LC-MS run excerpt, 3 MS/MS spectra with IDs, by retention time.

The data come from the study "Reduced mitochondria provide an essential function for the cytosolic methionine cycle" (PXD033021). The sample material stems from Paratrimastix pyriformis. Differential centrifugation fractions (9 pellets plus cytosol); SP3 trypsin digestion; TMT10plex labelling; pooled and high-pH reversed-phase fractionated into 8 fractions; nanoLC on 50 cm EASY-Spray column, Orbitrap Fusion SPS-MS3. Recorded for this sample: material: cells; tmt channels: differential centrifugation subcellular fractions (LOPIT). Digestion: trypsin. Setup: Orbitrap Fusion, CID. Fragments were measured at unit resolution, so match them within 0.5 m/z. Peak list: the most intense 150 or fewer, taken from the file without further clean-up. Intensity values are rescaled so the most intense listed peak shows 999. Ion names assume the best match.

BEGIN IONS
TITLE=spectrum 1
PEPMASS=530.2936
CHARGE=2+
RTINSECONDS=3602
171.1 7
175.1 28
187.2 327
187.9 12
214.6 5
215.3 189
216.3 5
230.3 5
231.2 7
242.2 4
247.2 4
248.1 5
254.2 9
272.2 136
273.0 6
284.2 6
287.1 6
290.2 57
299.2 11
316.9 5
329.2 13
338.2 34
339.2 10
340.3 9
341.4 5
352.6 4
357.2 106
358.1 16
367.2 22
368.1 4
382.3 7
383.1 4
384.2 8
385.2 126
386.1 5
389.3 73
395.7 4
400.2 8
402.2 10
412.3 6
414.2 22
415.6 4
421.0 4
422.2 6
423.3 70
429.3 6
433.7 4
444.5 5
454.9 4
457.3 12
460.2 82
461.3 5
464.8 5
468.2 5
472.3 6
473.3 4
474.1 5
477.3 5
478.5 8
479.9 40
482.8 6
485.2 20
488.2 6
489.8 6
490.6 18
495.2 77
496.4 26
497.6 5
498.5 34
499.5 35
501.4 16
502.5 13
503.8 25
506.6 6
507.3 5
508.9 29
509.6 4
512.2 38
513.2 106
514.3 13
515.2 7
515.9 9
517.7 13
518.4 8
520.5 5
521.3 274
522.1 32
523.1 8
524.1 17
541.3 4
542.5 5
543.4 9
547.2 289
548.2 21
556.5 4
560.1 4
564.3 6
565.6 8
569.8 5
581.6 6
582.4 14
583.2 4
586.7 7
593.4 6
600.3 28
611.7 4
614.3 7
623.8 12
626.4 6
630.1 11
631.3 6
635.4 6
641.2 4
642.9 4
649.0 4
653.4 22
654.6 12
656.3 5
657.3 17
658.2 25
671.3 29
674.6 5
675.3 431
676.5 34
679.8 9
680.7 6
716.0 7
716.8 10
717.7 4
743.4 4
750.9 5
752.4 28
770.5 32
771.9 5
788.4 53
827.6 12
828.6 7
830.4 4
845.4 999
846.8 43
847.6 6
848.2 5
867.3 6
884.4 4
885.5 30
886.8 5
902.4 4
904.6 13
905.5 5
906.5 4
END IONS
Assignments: {"175.1": "y1", "290.2": "y2", "389.3": "y3", "460.2": "y4", "547.2": "y5", "675.3": "y6", "338.2": "y6²⁺", "788.4": "y7", "845.4": "y8", "423.3": "y8²⁺", "479.9": "y9²⁺", "215.3": "b2", "272.2": "b3", "385.2": "b4", "513.2": "b5", "600.3": "b6", "671.3": "b7", "885.5": "b9", "658.2": "y6-NH3", "367.2": "b4-H2O", "653.4": "b7-H2O", "752.4": "b8-H2O", "187.2": "a2", "357.2": "a4", "521.3": "precursor-H2O²⁺", "368.1": "b4-H2O M+1", "386.1": "b4 M+1", "461.3": "y4 M+1", "514.3": "b5 M+1", "548.2": "y5 M+1", "654.6": "b7-H2O M+1", "676.5": "y6 M+1"}
Ranking:
- TLGLQSAVDR, probability 0.99
Formula: C44H78N14O16
Bond coverage: 9 of 9
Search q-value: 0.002
Taxon: Paratrimastix pyriformis

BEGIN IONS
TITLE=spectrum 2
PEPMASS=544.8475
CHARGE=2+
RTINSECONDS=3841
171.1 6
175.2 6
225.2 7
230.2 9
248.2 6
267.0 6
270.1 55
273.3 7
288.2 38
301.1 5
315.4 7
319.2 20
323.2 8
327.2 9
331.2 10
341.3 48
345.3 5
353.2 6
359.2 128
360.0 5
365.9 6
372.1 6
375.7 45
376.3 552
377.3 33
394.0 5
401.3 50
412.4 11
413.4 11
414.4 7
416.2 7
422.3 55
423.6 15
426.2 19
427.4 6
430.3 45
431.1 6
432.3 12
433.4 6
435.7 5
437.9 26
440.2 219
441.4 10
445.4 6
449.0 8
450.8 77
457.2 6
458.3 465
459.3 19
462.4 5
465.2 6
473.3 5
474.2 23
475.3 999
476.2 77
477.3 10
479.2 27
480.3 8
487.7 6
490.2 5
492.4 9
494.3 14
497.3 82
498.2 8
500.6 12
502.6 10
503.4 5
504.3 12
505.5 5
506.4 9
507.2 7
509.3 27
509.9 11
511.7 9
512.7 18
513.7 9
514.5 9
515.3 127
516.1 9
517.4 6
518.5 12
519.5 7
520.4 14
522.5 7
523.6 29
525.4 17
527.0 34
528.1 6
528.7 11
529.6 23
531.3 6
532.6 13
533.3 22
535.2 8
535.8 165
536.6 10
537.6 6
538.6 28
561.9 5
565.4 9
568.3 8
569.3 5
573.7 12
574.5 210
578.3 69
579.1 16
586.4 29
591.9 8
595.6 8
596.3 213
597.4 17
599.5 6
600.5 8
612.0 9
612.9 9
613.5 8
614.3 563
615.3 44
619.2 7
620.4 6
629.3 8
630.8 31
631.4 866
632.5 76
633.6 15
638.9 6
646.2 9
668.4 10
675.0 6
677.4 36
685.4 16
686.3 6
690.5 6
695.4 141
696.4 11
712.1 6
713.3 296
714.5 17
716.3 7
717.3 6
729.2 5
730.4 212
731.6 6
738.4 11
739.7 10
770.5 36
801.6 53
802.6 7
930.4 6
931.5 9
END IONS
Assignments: {"376.3": "y1", "475.3": "y2", "574.5": "y3", "631.4": "y4", "730.4": "y5", "801.6": "y6", "401.3": "y6²⁺", "450.8": "y7²⁺", "288.2": "b3", "359.2": "b4", "458.3": "b5", "515.3": "b6", "614.3": "b7", "713.3": "b8", "270.1": "b3-H2O", "341.3": "b4-H2O", "440.2": "b5-H2O", "497.3": "b6-H2O", "596.3": "b7-H2O", "695.4": "b8-H2O", "430.3": "a5", "586.4": "a7", "535.8": "precursor-H2O²⁺", "377.3": "y1 M+1", "441.4": "b5-H2O M+1", "459.3": "b5 M+1", "476.2": "y2 M+1", "498.2": "b6-H2O M+1", "516.1": "b6 M+1", "597.4": "b7-H2O M+1", "615.3": "b7 M+1", "632.5": "y4 M+1", "696.4": "b8-H2O M+1", "714.5": "b8 M+1", "731.6": "y5 M+1", "802.6": "y6 M+1"}
Ranking:
- STVAVGVVK[+229.1629], probability 0.99
Formula: C46[13C]4H90N11[15N]O14
Bond coverage: 7 of 8
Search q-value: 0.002
Taxon: Paratrimastix pyriformis

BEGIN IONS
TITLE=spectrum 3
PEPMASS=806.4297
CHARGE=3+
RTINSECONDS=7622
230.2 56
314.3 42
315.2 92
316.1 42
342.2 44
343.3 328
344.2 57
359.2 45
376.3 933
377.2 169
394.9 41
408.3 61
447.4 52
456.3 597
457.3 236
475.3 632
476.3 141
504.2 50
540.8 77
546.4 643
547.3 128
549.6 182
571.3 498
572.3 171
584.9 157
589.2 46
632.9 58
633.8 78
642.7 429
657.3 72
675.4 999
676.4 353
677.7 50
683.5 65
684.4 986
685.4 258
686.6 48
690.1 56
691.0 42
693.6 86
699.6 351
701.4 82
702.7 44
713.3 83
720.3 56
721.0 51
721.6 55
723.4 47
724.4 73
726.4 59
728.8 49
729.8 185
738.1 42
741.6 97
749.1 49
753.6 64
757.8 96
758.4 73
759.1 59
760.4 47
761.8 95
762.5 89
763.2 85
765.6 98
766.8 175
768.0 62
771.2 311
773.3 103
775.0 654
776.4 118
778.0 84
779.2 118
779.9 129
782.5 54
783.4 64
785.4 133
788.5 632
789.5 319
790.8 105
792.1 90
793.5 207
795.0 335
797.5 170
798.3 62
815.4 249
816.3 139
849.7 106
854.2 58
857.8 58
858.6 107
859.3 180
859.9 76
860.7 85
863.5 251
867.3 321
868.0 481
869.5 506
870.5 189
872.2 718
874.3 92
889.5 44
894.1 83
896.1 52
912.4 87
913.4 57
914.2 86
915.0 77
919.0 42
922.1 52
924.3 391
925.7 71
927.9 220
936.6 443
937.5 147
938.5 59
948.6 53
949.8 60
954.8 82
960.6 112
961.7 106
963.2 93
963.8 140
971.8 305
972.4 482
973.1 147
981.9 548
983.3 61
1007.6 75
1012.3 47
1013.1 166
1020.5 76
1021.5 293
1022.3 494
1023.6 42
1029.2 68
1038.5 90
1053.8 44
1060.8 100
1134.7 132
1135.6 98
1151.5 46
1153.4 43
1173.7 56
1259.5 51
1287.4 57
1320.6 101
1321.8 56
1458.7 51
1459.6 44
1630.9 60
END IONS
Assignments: {"376.3": "y1", "475.3": "y2", "546.4": "y3", "675.4": "y4", "788.5": "y5", "960.6": "y7", "549.6": "y8²⁺", "584.9": "y9²⁺", "642.7": "y10²⁺", "699.6": "y11²⁺", "775.0": "y12²⁺", "867.3": "y14²⁺", "924.3": "y15²⁺", "981.9": "y16²⁺", "1038.5": "y17²⁺", "343.3": "b1", "456.3": "b2", "571.3": "b3", "684.4": "b4", "741.6": "b5", "869.5": "b6", "1020.5": "b7", "1134.7": "b8", "1320.6": "b10", "729.8": "b11²⁺", "779.9": "b12²⁺", "815.4": "b13²⁺", "872.2": "b14²⁺", "936.6": "b15²⁺", "972.4": "b16²⁺", "1021.5": "b17²⁺", "359.2": "y1-NH3", "858.6": "y14-H2O²⁺", "963.2": "b16-H2O²⁺", "315.2": "a1", "927.9": "b15-NH3²⁺ or b15-H2O²⁺", "377.2": "y1 M+1", "476.3": "y2 M+1", "547.3": "y3 M+1", "572.3": "b3 M+1", "676.4": "y4 M+1", "685.4": "b4 M+1", "789.5": "y5 M+1", "870.5": "b6 M+1", "1135.6": "b8 M+1"}
Ranking:
- [+229.1629]-LLDLGQC[+47.9847]NDAHTAIEAVK[+229.1629], probability 0.90
Formula: C97[13C]8H175N25[15N]2O35S
Bond coverage: 17 of 17